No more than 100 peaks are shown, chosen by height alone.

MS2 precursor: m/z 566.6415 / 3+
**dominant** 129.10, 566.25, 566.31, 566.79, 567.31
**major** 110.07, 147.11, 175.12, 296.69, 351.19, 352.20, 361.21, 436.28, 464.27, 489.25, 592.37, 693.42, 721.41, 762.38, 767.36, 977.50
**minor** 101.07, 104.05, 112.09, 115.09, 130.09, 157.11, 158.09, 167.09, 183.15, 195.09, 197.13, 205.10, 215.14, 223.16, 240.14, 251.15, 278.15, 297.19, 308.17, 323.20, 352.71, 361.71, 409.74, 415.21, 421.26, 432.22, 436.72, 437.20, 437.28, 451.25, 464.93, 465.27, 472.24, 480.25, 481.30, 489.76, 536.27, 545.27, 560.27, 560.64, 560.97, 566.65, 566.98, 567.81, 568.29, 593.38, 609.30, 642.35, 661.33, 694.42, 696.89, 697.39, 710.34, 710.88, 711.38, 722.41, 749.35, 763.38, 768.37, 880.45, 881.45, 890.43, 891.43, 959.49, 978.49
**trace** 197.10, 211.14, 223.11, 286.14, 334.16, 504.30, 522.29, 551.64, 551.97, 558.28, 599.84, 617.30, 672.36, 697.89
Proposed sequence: RGHIKEPLGTHGHMK [very high, 99%]
Precursor mass error: +4.9 ppm
Share of listed intensity explained: 56%
Bonds covered: 12 of 14
Taxon: Homo sapiens
Assigned peaks: 147.11 -> y(1), 278.15 -> y(2), 415.21 -> y(3), 472.24 -> y(4), 609.30 -> y(5), 710.34 -> y(6), 767.36 -> y(7), 880.45 -> y(8), 977.50 -> y(9), 489.25 -> y(9)²⁺, 351.19 -> b(3), 464.27 -> b(4), 592.37 -> b(5), 296.69 -> b(5)²⁺, 721.41 -> b(6), 361.21 -> b(6)²⁺, 409.74 -> b(7)²⁺, 642.35 -> b(12)²⁺, 710.88 -> b(13)²⁺, 129.10 -> y(1)-H2O, 130.09 -> y(1)-NH3, 749.35 -> y(7)-H2O, 959.49 -> y(9)-H2O, 480.25 -> y(9)-H2O²⁺, 197.10 -> b(2)-NH3, 334.16 -> b(3)-NH3, 167.09 -> b(3)-H2O²⁺, 352.20 -> b(6)-H2O²⁺, 323.20 -> a(3), 436.28 -> a(4), 693.42 -> a(6), 560.64 -> precursor-H2O³⁺, 183.15 -> int PL-CO, 195.09 -> int GH, 211.14 -> int PL, 223.16 -> int HI-CO, 251.15 -> int HI, 308.17 -> int GHI, 104.05 -> immonium M, 110.07 -> immonium H, 112.09 -> immonium R-NH3, 297.19 -> b(5)²⁺+i, 352.71 -> b(6)-H2O²⁺+i, 361.71 -> b(6)²⁺+i, 437.28 -> a(4)+i, 489.76 -> y(9)²⁺+i, 560.97 -> precursor-H2O³⁺+i, 593.38 -> b(5)+i, 694.42 -> a(6)+i, 711.38 -> b(13)²⁺+i, 722.41 -> b(6)+i, 768.37 -> y(7)+i, 881.45 -> y(8)+i

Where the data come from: The biological material was derived from Homo sapiens. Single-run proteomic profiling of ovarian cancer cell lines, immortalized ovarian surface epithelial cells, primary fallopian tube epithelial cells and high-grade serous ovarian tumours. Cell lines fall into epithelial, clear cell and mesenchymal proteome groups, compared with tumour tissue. Sample conditions: material: cell line; strain: IOSE397. Protease used: trypsin. Tandem mass spectra were obtained by HCD.